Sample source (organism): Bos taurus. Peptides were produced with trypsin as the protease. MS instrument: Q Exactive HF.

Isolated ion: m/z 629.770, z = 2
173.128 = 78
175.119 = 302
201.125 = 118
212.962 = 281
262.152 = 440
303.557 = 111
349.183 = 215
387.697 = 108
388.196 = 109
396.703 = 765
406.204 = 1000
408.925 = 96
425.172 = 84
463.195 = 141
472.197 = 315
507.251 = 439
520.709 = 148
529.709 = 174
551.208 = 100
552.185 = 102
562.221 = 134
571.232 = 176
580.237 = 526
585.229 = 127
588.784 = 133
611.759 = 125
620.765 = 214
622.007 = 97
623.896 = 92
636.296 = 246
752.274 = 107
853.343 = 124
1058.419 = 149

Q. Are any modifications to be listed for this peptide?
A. Yes, the peptide is modified: trioxidation on C4.

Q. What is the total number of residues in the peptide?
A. It has 11 residues.

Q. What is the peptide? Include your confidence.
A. VTDC[Trioxidation]RETGSSR - highly likely

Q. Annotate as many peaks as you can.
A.
mz,ion
173.13,a_2
175.12,y_1
201.13,b_2
262.15,y_2
349.18,y_3
387.70,y_7-H2O^2
388.20,y_4-H2O
396.70,y_7^2
406.20,y_4
463.20,y_8-H2O^2
472.20,y_8^2
507.25,y_5
520.71,y_9-H2O^2
529.71,y_9^2
571.23,y_10-H2O^2
580.24,y_10^2
620.77,parent-H2O^2
636.30,y_6
853.34,b_7
1058.42,y_9

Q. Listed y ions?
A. y1, y2, y3, y4, y5, y6, y7, y8, y9 and y10.

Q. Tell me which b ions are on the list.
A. b2 and b7.